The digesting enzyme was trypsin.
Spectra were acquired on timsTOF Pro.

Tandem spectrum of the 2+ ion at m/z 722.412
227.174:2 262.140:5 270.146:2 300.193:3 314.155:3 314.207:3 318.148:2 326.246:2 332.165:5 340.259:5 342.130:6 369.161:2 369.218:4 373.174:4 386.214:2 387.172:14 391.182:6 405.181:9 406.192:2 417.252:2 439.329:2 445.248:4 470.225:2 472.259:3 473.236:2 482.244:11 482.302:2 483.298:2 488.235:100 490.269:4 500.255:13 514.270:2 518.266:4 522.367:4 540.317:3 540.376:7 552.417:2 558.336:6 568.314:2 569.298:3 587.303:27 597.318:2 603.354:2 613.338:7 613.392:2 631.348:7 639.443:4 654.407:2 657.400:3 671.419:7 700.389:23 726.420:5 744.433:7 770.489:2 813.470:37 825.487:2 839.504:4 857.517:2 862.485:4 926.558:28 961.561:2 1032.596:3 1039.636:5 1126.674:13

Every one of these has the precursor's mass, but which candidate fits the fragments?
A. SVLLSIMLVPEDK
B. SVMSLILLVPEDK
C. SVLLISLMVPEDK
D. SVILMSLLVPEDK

SVMSLILLVPEDK, listed as B. Count the b and y ions that match: 9 for A, 15 for B, 7 for C and 10 for D.

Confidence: high
Peaks accounted for: 227.174 (int LI) | 262.140 (y2) | 314.155 (int MSL-H2O) | 314.207 (int SLI) | 318.148 (b3) | 326.246 (int LLV) | 332.165 (int MSL) | 340.259 (int LIL) | 342.130 (int PED) | 373.174 (y3-H2O) | 387.172 (b4-H2O) | 391.182 (y3) | 405.181 (b4) | 439.329 (int ILLV) | 445.248 (int MSLI) | 470.225 (y4-H2O) | 488.235 (y4) | 490.269 (a5) | 500.255 (b5-H2O) | 518.266 (b5) | 569.298 (y5-H2O) | 587.303 (y5) | 603.354 (a6) | 613.338 (b6-H2O) | 631.348 (b6) | 700.389 (y6) | 726.420 (b7-H2O) | 744.433 (b7) | 813.470 (y7) | 839.504 (b8-H2O) | 857.517 (b8) | 926.558 (y8) | 1039.636 (y9) | 1126.674 (y10)